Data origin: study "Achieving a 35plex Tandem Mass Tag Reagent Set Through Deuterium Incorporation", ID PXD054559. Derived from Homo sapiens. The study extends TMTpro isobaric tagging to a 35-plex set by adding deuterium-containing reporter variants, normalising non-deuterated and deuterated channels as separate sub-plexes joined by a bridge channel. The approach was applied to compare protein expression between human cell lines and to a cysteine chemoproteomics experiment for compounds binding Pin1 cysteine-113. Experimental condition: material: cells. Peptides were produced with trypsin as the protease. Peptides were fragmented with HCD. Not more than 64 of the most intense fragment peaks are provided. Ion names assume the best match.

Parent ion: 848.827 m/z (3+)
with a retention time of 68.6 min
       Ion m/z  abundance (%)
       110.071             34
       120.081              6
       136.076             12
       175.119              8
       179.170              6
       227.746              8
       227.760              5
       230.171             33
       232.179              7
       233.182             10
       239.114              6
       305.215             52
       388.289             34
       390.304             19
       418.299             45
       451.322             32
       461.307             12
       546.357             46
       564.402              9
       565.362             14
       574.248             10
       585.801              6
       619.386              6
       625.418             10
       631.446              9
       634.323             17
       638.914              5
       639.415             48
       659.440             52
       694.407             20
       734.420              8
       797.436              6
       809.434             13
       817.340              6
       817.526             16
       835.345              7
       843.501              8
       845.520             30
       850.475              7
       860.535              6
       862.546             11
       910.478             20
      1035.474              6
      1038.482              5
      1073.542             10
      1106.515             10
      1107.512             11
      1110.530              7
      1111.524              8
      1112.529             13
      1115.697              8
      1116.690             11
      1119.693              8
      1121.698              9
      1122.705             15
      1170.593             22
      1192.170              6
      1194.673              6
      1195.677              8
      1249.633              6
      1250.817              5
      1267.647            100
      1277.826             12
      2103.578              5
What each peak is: 451.322 -> y(1) +K(tmtpro) | 565.362 -> y(2) +N | 694.407 -> y(3) +E | 809.434 -> y(4) +D | 910.478 -> y(5) +T | 1073.542 -> y(6) +Y | 1170.593 -> y(7) +P | 585.801 -> y(7)(2+) | 1267.647 -> y(8) +P | 634.323 -> y(8)(2+) | 850.475 -> y(9)(2+) +K(tmtpro) | 418.299 -> b(1) +(tmtpro)-I | 546.357 -> b(2) +Q | 659.440 -> b(3) +L | 845.520 -> b(4) +W | 1277.826 -> b(5) +K(tmtpro) | 639.415 -> b(5)(2+) | 1249.633 -> y(8)-H2O | 390.304 -> a(1) | 631.446 -> a(3) | 817.526 -> a(4) | 574.248 -> internal PPYTD | 619.386 -> internal WK(tmtpro) | 860.535 -> internal QLWK(tmtpro) | 136.076 -> immonium Y | 305.215 -> tag ion
Candidates:
* (tmtpro)-IQLWK(tmtpro)PPYTDENK(tmtpro)	0.99
Elemental formula: C100[13C]21H189N21[15N]6O31
Theoretical neutral mass: 2543.4569 Da
Intensity explained: 62%
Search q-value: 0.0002
Protein match: NEDD8 ultimate buster 1 (NUB1, Q9Y5A7)
Location: 20-32
Neutral mass: 2543.459 Da
Residues the ladder does not order: none